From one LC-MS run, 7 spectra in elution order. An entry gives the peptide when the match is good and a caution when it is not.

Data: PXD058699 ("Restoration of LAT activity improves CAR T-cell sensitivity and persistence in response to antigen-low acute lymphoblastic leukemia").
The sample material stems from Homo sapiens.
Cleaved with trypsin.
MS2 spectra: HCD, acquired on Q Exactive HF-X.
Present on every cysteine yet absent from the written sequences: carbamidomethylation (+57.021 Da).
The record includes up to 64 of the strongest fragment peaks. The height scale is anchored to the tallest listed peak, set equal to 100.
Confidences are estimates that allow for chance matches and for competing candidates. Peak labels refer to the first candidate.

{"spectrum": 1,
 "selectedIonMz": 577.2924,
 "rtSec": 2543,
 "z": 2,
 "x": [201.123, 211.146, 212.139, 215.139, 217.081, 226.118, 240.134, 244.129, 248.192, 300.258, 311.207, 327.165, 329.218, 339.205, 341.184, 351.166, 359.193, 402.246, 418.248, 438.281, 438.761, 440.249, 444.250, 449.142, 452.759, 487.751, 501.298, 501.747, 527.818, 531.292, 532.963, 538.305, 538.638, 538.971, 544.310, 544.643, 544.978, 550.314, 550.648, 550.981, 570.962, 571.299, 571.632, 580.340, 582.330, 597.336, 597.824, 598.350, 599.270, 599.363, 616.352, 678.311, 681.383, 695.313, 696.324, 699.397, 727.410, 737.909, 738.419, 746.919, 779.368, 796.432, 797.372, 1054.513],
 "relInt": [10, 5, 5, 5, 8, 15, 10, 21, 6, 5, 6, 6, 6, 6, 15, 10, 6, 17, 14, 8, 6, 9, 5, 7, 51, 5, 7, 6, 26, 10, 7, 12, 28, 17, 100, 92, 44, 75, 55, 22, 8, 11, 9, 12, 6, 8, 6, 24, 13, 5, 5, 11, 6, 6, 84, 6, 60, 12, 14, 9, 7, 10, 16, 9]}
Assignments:
y2 +PK(+4) 248.19
y5 +PSS(ph) 599.27
y6 +P 696.32
y7 +T 797.37
y10 +GSL 1054.51
b3 +VGS 244.13
y5-H3PO4 501.30
y6-H3PO4 598.35
y6-H2O 678.31
y7-H3PO4 699.40
y7-H2O 779.37
b3-H2O 226.12
b4-H2O 339.21
b5-H2O 440.25
internal GSLT 359.19
internal PPSS(ph) 449.14
Assignment: VGSLTPPSS(ph)PK(+4) - probable; VGSLTPPS(ph)SPK(+4) - unlikely
Error: -2.4 ppm
Neutral mass: 1152.570 Da

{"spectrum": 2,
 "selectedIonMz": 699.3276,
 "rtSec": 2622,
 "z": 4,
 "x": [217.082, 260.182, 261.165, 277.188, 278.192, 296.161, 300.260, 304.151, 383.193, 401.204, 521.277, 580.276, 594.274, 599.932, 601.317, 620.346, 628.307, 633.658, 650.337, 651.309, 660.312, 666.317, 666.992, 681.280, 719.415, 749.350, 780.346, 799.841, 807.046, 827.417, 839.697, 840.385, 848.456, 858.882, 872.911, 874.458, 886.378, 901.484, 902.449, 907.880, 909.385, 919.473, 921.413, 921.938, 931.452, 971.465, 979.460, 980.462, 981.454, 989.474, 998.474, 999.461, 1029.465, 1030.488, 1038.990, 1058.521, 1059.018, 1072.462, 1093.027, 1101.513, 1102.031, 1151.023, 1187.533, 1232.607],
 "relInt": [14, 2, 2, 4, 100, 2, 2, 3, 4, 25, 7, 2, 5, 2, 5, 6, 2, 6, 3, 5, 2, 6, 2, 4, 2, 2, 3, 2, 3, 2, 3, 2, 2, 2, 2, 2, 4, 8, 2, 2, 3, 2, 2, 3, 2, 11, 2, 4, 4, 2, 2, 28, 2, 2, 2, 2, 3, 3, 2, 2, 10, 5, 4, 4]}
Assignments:
y2 +PR(+6) 278.19
y5 +GAD 521.28
y6 +V 620.35
y7 +V 719.42
y8 +E 848.46
b2 +SE 217.08
b9 981.45
y2-H2O 260.18
y2-NH3 261.17
b11-H3PO4 1187.53
b11-H3PO4++ 594.27
b16-H3PO4++ 858.88
b19-H3PO4++ 1038.99
Assignment: SESGTDLR(+6)EHS(ph)PSESEK(+4)EVVGADPR(+6) - likely
Neutral mass: 2793.281 Da

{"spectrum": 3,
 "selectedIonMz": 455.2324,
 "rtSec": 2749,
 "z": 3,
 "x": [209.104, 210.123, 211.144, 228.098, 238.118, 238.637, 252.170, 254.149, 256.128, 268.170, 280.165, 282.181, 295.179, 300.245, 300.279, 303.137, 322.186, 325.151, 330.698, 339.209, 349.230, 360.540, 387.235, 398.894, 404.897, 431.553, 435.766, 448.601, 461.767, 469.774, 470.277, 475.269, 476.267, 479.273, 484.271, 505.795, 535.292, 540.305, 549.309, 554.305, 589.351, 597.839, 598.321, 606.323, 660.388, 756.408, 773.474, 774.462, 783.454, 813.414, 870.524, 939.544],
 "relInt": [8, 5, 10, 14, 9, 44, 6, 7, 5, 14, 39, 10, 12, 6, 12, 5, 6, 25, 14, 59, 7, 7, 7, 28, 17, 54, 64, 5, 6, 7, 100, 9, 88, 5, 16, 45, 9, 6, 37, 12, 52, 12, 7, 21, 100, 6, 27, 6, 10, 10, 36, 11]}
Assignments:
y2 +SR(+6) 268.17
y3 +A 339.21
y4 +H 476.27
y4++ 238.64
y5 +L 589.35
y5++ 295.18
y6 +A 660.39
y6++ 330.70
y7 +L 773.47
y8 +P 870.52
y8++ 435.77
y12+++ 431.55
b3 +APS 256.13
y9-H3PO4 939.54
y9-H3PO4++ 470.28
y10-H3PO4++ 505.80
y11-H3PO4++ 549.31
y12-H3PO4++ 597.84
b3-H2O 238.12
b7-H3PO4 606.32
internal HA 209.10
internal PL 211.14
internal PLA 282.18
internal ALH 322.19
Assignment: APSAS(ph)PLALHASR(+6) - confident
Error: +0.1 ppm
Neutral mass: 1362.675 Da

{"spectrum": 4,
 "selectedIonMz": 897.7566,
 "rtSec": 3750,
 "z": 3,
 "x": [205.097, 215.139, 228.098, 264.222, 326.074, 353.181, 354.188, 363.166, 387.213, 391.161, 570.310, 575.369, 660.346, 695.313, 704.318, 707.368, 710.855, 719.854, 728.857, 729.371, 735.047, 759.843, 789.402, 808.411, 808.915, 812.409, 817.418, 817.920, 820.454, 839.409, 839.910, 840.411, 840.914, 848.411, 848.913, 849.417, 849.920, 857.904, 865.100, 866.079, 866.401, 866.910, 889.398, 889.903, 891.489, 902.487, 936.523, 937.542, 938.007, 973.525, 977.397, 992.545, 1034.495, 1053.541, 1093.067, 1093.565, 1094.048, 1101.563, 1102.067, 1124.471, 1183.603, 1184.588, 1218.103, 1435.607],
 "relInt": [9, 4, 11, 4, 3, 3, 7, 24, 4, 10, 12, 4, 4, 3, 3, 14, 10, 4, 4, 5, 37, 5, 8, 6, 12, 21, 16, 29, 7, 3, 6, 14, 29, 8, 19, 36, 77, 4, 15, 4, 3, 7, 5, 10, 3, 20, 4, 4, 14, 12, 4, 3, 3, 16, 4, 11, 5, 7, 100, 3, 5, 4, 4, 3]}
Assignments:
y5 570.31
y6 +H 707.37
y6++ 354.19
y7 +L 820.45
y8 +A 891.49
y9 +T 992.55
y12++ +PET 660.35
y17++ 902.49
y18++ +A 938.01
y19++ +A 973.53
y20++ +C 1053.54
y21++ +P 1102.07
y22++ +Y 1183.60
y22+++ 789.40
b3 +SAS(ph) 326.07
y21-H2O++ 1093.07
y23-H3PO4++ 1218.10
b3-H3PO4 228.10
b4-H3PO4 391.16
precursor-H3PO4+++ 865.10
Assignment: SAS(ph)YPCAAPR(+6)PGAPETTALHGGFQR(+6) - likely; S(ph)ASYPCAAPR(+6)PGAPETTALHGGFQR(+6) - unlikely
Neutral mass: 2690.248 Da

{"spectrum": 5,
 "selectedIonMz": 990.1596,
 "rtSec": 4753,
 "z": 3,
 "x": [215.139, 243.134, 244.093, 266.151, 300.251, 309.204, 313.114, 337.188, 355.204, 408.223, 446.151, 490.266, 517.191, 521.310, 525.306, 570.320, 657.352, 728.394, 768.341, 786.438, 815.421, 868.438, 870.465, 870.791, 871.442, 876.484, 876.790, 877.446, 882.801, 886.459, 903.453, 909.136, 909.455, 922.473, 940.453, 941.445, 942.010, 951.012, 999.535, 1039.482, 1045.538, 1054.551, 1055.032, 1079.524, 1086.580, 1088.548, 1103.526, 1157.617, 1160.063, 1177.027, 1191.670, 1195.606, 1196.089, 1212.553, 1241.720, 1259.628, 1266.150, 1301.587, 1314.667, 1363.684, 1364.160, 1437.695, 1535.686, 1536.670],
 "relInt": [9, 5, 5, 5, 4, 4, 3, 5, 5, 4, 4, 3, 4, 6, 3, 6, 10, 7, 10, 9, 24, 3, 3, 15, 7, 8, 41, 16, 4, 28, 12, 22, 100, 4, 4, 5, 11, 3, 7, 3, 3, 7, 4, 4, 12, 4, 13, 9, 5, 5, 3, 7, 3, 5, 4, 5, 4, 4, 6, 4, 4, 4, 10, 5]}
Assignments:
y3 +SSR(+6) 355.20
y7 786.44
y12 1301.59
y14 +PH 1535.69
y14++ 768.34
y20++ 1039.48
y22++ +GA 1103.53
y23++ +I 1160.06
y24++ +A 1195.61
y28++ 1363.68
y28+++ 909.46
b2 +EL 243.13
y3-H2O 337.19
y14-H3PO4 1437.70
y22-H3PO4++ 1054.55
y27-H3PO4++ 1266.15
y28-H3PO4++ 1314.67
b5-H2O 490.27
b22-H2O++ 999.54
a2 215.14
internal PPA 266.15
internal PPAAA 408.22
internal PPAAAI 521.31
Assignment: ELPPAAAIGATSLVAAPHSSSSS(ph)PSK(+4)DSSR(+6) - possible; ELPPAAAIGATSLVAAPHSSS(ph)SSPSK(+4)DSSR(+6) - unlikely; ELPPAAAIGATSLVAAPHSSSS(ph)SPSK(+4)DSSR(+6) - unlikely; ELPPAAAIGATSLVAAPHSS(ph)SSSPSK(+4)DSSR(+6) - unlikely
Neutral mass: 2967.457 Da

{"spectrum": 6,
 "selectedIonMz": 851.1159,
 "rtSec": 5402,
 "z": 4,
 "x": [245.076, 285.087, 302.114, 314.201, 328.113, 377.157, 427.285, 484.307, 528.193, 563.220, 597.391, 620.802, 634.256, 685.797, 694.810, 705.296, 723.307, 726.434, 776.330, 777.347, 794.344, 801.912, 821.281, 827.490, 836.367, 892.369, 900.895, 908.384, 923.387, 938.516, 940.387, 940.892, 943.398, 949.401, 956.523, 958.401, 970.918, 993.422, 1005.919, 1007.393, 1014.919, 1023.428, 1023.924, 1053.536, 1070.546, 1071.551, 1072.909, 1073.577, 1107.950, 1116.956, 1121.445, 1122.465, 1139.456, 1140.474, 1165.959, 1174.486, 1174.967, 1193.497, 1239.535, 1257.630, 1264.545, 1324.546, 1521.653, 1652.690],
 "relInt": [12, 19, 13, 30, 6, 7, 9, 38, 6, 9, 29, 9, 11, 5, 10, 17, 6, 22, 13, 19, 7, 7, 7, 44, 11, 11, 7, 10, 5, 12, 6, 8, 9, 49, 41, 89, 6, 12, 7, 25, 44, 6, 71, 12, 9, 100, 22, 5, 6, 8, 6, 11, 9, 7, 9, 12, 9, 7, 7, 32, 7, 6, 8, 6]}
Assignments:
y2 +YK(+4) 314.20
y3 +L 427.29
y4 +G 484.31
y5 +L 597.39
y6 +E 726.43
y8 +ET 956.52
y9 +D 1071.55
y10 +W 1257.63
b8 821.28
b19++ 1007.39
b20++ +M 1072.91
b21++ +W 1165.96
y8-H2O 938.52
y9-H2O 1053.54
y10-NH3++ 620.80
b8-H3PO4 723.31
b9-H3PO4 794.34
b10-H3PO4 923.39
b12-H3PO4 1139.46
b14-H3PO4++ 694.81
b17-H3PO4++ 836.37
b18-H3PO4++ 900.90
b19-H3PO4++ 958.40
b20-H3PO4++ 1023.92
b21-H3PO4++ 1116.96
b22-H3PO4++ 1174.49
internal DE 245.08
internal WD 302.11
internal PADED 528.19
Assignment: SS(ph)THGEAAAETDSR(+6)PADEDMWDETELGLYK(+4) - possible; SST(ph)HGEAAAETDSR(+6)PADEDMWDETELGLYK(+4) - unlikely; S(ph)STHGEAAAETDSR(+6)PADEDMWDETELGLYK(+4) - unlikely
Neutral mass: 3400.434 Da

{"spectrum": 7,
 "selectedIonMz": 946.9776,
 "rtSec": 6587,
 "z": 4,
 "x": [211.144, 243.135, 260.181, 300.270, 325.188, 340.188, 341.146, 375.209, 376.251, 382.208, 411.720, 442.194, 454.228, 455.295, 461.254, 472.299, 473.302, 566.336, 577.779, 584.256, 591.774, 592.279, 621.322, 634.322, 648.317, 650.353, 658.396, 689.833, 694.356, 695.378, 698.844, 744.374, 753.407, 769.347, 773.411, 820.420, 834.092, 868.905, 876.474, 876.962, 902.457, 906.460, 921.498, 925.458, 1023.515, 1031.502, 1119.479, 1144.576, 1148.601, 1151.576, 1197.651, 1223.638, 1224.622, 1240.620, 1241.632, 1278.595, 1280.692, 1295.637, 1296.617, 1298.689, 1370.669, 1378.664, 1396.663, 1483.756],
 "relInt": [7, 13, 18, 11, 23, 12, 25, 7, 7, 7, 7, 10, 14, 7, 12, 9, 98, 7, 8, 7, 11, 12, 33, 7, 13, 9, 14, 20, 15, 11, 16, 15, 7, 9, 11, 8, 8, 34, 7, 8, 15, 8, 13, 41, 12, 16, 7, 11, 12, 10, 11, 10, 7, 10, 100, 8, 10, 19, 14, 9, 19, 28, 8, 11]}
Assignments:
y4 376.25
y5 +P 473.30
y8 +DGQ 773.41
y9 +E 902.46
y10 +E 1031.50
y11 +L 1144.58
y12 +P 1241.63
y12++ 621.32
y13 +E 1370.67
y14 +L 1483.76
b2 +R(+6)P 260.18
b3 +D 375.21
b6 +QIH 753.41
b9++ +S(ph)VY 591.77
b10 +I 1295.64
b10++ 648.32
b11 +T 1396.66
b11++ 698.84
b15++ 868.91
b16++ +L 925.46
b18++ +PV 1023.52
b20+++ +QG 744.37
b21++ +A 1151.58
y12-H2O 1223.64
y12-NH3 1224.62
b4-H2O++ 243.14
b7-H3PO4++ 411.72
b8-H3PO4 921.50
b8-H3PO4++ 461.25
b10-H3PO4 1197.65
b10-NH3 1278.60
b11-H3PO4 1298.69
b11-H2O 1378.66
b11-H2O++ 689.83
b16-H3PO4++ 876.47
internal LP 211.14
internal PVQ 325.19
internal LEP 340.19
internal PDQ 341.15
internal PVQG 382.21
internal PDQI 454.23
internal PLEED 584.26
b9++ M+1 592.28
Assignment: R(+6)PDQIHS(ph)VYITPGADLPVQGALEPLEEDGQPPGAK(+4) - confident
Error: +1.6 ppm
Neutral mass: 3783.881 Da